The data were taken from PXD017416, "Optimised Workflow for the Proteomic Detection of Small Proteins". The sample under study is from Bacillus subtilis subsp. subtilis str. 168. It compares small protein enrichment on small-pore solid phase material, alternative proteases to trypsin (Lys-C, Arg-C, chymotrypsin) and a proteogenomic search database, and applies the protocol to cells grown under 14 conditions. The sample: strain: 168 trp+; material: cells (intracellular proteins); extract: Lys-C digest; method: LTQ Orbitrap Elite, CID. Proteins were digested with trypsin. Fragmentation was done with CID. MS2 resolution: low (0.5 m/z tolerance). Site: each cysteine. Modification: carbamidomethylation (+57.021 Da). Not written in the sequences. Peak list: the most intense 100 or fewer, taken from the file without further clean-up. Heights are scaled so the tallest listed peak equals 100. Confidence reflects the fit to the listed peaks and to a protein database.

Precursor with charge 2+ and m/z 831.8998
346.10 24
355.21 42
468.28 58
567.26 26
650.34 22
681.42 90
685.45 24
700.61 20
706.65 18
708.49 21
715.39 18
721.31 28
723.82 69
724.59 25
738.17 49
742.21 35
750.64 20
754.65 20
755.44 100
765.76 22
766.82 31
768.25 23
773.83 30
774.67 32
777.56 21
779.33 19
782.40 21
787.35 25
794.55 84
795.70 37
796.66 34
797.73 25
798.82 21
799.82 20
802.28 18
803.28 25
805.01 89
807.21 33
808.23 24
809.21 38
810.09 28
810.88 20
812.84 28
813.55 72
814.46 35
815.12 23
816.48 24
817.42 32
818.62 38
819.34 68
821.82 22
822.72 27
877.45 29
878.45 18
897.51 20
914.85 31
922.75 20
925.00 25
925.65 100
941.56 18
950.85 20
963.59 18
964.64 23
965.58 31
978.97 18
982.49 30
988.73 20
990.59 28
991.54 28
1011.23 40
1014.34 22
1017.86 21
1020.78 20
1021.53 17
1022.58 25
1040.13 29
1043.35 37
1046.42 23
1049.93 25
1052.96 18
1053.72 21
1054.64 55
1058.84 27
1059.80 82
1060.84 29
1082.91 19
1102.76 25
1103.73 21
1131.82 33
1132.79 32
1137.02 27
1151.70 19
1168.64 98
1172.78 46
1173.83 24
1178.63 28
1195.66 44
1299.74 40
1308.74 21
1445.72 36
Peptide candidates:
1. DTFMNEMLNVIHAK, confident, 99%
Modifications: none; Monoisotopic mass: 1661.7905 Da; Error: -3.3 ppm; Share of listed intensity explained: 27%; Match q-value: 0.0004; Species: Bacillus subtilis; Neutral mass: 1661.785 Da; Order taken from the database: T2-F3, N9-V10, A13-K14
Fragment ions:
925.65	y8
1168.64	y10
681.42	y6
794.55	y7
468.28	y4
1054.64	y9
1195.66	b10
355.21	y3
1299.74	y11
795.70	y7+i
1445.72	b12
774.67	y13^2
982.49	b8
1178.63	b10-NH3
721.31	b6-NH3
346.10	b3-H2O
650.34	y11^2
1308.74	b11
777.56	y7-NH3